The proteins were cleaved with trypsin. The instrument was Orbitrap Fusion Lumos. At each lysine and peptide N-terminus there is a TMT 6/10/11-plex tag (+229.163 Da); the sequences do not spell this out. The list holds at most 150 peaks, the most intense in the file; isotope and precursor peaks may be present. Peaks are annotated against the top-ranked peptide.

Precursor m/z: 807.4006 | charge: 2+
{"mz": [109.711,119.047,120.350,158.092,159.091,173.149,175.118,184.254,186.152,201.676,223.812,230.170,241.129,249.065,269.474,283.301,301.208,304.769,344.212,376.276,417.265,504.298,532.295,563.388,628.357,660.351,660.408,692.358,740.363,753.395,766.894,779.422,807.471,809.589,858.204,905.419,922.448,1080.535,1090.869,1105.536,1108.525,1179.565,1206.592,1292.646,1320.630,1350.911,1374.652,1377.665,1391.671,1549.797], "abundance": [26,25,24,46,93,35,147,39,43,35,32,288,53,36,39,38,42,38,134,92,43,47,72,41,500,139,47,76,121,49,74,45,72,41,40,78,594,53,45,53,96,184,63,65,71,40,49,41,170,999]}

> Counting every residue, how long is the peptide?
Number of residues: 11.

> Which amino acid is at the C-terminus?
Arginine (R).

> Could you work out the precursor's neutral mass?
Result 1612.787 Da; calc: (m/z − 1.00728) × 2.

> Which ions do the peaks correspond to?
- 922.448: b(6)
- 628.357: y(5)-CH4SO
- 230.170: intact tag
- 1179.565: b(8)
- 175.118: y(1)
- 660.351: b(4)
- 344.212: b(1)
- 1108.525: b(7)
- 159.091: W immonium
- 905.419: b(6)-NH3
- 692.358: y(5)
- 532.295: b(3)
- 1292.646: b(9)
- 1206.592: y(10)-CH4SO
- 1080.535: a(7)
- 1105.536: y(9)-CH4SO
- 504.298: a(3)
- 158.092: y(1)-NH3
- 417.265: a(2)

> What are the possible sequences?
NTSQFDWALM[Oxidation]R, probability 0.99